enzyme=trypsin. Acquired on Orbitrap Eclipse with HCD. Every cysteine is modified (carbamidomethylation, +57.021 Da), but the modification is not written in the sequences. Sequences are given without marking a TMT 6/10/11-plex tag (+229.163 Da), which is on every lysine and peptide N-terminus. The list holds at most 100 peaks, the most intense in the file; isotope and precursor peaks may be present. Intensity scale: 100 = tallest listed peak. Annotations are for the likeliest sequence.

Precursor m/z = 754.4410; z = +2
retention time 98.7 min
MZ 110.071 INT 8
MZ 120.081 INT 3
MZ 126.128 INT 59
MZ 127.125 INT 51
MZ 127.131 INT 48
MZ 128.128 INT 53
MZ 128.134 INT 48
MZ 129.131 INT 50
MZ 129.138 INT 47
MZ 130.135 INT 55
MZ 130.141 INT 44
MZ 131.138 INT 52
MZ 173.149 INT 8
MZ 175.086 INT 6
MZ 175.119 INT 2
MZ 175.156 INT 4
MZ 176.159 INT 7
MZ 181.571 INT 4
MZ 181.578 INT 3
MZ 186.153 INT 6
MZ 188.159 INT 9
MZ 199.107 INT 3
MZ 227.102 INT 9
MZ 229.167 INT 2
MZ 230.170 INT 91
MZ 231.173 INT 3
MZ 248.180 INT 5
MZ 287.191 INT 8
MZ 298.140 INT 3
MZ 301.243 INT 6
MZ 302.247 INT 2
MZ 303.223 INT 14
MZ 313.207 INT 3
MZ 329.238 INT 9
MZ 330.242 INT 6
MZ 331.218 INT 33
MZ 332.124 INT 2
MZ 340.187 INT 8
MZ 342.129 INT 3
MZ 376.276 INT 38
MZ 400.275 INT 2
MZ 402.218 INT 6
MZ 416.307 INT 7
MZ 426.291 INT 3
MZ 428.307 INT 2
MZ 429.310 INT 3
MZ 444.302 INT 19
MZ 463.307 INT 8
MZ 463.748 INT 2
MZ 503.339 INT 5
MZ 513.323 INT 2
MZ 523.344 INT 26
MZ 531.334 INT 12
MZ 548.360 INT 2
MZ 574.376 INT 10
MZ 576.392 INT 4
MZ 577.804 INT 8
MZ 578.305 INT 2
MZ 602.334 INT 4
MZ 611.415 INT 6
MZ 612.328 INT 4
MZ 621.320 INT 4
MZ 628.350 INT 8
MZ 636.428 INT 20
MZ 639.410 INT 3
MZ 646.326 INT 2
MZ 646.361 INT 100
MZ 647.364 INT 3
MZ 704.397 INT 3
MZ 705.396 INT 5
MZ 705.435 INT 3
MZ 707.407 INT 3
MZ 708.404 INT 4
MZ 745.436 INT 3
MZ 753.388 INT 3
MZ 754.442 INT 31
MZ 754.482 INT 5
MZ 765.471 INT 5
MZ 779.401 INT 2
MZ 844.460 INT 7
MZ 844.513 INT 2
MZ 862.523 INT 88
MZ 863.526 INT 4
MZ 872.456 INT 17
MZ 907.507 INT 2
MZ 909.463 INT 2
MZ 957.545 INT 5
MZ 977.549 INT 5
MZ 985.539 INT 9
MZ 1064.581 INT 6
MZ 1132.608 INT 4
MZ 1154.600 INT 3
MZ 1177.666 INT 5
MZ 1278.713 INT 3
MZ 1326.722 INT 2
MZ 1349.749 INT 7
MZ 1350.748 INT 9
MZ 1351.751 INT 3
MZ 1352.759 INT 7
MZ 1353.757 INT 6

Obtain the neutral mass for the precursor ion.
M = (m/z − 1.00728) × 2 = 1506.867 Da.

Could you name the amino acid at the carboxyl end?
Lysine (K).

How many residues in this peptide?
Residue count: 9.

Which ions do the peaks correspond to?
376.276 is y1; 523.344 is y2; 636.428 is y3; 765.471 is y4; 862.523 is y5; 977.549 is y6; 1064.581 is y7; 1177.666 is y8; 331.218 is b1; 444.302 is b2; 531.334 is b3; 646.361 is b4; 872.456 is b6; 985.539 is b7; 1132.608 is b8; 844.513 is y5-H2O; 426.291 is b2-H2O; 513.323 is b3-H2O; 628.350 is b4-H2O; 303.223 is a1; 416.307 is a2; 503.339 is a3; 844.460 is a6; 957.545 is a7; 745.436 is parent-H2O²⁺; 754.442 is parent²⁺; 199.107 is int. PE-CO; 227.102 is int. PE; 340.187 is int. PEL; 342.129 is int. DPE; 120.081 is imm F; 230.170 is whole tag; 126.128 is reporter; 127.125 is reporter; 127.131 is reporter; 128.128 is reporter; 128.134 is reporter; 129.131 is reporter; 129.138 is reporter; 130.135 is reporter; 130.141 is reporter; 131.138 is reporter; 231.173 is whole tag+i; 647.364 is b4+i; 863.526 is y5+i

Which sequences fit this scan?
TLSDPELFK 99%